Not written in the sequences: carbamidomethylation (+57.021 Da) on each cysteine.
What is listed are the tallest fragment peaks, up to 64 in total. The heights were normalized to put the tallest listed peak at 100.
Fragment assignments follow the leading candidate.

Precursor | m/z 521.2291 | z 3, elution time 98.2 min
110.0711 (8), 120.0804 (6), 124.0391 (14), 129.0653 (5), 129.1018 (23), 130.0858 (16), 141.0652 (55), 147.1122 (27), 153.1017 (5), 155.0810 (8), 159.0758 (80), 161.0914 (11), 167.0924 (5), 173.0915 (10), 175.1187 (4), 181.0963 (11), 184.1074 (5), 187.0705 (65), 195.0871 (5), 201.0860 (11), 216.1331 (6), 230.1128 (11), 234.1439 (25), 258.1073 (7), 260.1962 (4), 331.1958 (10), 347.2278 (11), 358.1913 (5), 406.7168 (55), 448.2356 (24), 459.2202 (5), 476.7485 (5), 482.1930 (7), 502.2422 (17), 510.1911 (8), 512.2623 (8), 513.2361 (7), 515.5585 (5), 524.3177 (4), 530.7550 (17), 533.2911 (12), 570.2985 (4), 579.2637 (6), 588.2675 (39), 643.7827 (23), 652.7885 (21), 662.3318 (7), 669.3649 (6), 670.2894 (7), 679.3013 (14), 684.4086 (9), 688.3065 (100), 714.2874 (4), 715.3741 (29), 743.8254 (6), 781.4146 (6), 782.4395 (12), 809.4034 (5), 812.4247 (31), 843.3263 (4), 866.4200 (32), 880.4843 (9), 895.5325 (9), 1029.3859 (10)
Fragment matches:
  147.1122 y1+
  234.1439 y2+
  347.2278 y3+
  533.2911 y5+
  662.3318 y6+
  809.4034 y7+
  866.4200 y8+
  502.2422 y9++
  530.7550 y10++
  588.2675 y11++
  652.7885 y12++
  688.3065 y13++
  187.0705 b2+
  258.1073 b3+
  1029.3859 b10+
  129.1018 y1-H2O+
  130.0858 y1-NH3+
  216.1331 y2-H2O+
  579.2637 y11-H2O++
  643.7827 y12-H2O++
  679.3013 y13-H2O++
  743.8254 y14-H2O++
  159.0758 a2+
  230.1128 a3+
  167.0924 internal-GH-CO
  173.0915 internal-EA-CO
  195.0871 internal-GH
  201.0860 internal-EA
  110.0711 imm H
  120.0804 imm F
Peptide candidates:
* GEAEDGHGFEGELSK, near certain, 99%
Monoisotopic mass: 1560.6692 Da; Explained intensity: 61%; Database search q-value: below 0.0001

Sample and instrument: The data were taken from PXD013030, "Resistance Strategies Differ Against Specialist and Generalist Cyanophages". Experimental condition: organism: Synechococcus; treatment: cyanophage infection. Peptides were produced with trypsin as the protease. Acquisition details: instrument Q Exactive, fragmentation HCD.